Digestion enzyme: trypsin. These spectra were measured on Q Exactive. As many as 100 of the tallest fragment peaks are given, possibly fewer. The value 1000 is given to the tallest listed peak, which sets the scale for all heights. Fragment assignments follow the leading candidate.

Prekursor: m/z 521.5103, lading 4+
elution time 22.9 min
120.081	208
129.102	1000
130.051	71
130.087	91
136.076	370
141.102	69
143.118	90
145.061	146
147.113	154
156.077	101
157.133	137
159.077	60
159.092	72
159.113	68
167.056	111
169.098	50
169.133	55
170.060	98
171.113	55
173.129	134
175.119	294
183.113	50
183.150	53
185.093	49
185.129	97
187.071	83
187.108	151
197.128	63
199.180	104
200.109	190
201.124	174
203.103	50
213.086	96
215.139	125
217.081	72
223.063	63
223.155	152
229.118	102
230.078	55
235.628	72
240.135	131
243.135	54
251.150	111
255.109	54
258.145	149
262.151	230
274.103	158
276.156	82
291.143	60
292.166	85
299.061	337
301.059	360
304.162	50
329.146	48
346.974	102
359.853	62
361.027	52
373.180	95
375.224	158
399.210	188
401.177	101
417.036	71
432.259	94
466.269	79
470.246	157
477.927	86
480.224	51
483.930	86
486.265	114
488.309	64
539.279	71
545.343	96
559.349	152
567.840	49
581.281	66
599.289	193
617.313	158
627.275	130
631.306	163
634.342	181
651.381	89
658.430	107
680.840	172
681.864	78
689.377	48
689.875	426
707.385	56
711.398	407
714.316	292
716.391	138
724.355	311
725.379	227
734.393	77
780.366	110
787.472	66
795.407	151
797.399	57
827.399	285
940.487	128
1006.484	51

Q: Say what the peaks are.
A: 175.119 [y1 +R], 262.151 [y2 +S], 399.210 [y3 +H], 200.109 [y3 2+], 470.246 [y4 +A], 235.628 [y4 2+], 599.289 [y5 +E], 714.316 [y6 +D], 827.399 [y7 +I], 940.487 [y8 +I], 539.279 [y9 2+ +H], 359.853 [y9 3+], 145.061 [b2 +SG], 274.103 [b3 +E], 1006.484 [b9], 581.281 [y5-H2O], 291.143 [y5-H2O 2+], 329.146 [int. VDN], 136.076 [imm. Y]

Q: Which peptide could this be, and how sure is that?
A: SGEYKVDNLHIIDEAHSR
Posterior probability: 99%

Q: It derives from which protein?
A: Uncharacterized protein (AA0117_g11690, A0A177D8S8, Alternaria alternata), residues 171 to 188.